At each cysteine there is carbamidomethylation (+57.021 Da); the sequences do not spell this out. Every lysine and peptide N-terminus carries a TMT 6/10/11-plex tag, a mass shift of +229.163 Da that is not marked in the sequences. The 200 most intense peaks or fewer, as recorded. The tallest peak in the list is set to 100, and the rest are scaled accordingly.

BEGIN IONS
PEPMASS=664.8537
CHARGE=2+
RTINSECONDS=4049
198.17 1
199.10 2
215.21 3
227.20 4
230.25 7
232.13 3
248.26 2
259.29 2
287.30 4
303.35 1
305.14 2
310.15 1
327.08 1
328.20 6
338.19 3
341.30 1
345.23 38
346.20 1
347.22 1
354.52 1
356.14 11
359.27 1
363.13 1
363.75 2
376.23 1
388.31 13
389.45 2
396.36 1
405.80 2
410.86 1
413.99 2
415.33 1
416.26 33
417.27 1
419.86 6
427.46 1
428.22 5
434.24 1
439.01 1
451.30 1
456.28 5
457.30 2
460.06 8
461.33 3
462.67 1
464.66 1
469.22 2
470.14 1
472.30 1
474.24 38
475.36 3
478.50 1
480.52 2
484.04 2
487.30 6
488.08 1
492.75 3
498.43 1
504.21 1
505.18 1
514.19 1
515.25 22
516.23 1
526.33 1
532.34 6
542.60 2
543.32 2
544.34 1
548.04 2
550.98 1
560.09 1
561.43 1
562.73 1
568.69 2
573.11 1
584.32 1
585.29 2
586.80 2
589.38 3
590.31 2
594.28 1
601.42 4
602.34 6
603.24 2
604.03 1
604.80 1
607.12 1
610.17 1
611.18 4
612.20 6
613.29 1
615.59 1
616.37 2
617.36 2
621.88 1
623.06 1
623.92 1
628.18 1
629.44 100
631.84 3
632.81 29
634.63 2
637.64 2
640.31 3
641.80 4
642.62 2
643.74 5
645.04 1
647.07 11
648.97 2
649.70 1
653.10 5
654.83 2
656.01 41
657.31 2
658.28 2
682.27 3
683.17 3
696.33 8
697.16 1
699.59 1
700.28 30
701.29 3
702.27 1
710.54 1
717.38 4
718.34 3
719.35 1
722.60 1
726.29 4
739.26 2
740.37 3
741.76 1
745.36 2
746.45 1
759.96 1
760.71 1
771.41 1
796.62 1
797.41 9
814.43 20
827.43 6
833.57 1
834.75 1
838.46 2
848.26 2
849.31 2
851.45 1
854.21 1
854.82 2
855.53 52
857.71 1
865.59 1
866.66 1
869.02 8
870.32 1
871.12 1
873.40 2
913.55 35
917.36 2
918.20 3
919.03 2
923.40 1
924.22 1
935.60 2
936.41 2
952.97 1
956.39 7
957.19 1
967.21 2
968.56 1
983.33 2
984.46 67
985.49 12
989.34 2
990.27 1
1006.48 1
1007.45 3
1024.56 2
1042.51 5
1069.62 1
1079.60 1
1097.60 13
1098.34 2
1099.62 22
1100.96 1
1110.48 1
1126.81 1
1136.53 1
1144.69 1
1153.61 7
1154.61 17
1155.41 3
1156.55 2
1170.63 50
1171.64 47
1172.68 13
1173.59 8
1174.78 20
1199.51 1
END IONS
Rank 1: GEVNPEELGR (99%)
Chemical formula: C53[13C]4H94N15[15N]O20
Calculated mass: 1327.6935 Da
Matched intensity: 54%
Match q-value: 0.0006
Protein match: Uncharacterized protein (PAPYR_3152, A0ABQ8UT48)
Position in protein: 239-248
Species: Paratrimastix pyriformis
Ions assigned:
  232.13 y2 +GR
  345.23 y3 +L
  474.24 y4 +E
  700.28 y6 +PE
  814.43 y7 +N
  913.55 y8 +V
  1042.51 y9 +E
  287.30 b1 +G
  416.26 b2 +E
  515.25 b3 +V
  629.44 b4 +N
  855.53 b6 +PE
  984.46 b7 +E
  1097.60 b8 +L
  1154.61 b9 +G
  215.21 y2-NH3
  328.20 y3-NH3
  456.28 y4-H2O
  585.29 y5-H2O
  797.41 y7-NH3
  259.29 a1
  388.31 a2
  487.30 a3
  601.42 a4
  827.43 a6
  656.01 p-H2O²⁺
  417.27 b2+i
  457.30 y4-H2O+i
  475.36 y4+i
  516.23 b3+i
  701.29 y6+i
  985.49 b7+i

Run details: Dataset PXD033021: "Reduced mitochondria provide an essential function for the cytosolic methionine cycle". Biological source: Paratrimastix pyriformis. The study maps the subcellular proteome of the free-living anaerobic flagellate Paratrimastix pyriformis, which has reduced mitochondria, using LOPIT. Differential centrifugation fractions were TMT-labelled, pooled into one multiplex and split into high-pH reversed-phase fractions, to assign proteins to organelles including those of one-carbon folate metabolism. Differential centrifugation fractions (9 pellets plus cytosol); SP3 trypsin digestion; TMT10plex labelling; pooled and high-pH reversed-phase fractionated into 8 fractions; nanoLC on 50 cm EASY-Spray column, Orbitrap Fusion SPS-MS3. Experimental condition: material: cells; tmt channels: differential centrifugation subcellular fractions (LOPIT). The sample was digested using trypsin. The instrument was Orbitrap Fusion, and the fragmentation method was CID. MS2 resolution: low (0.5 m/z tolerance).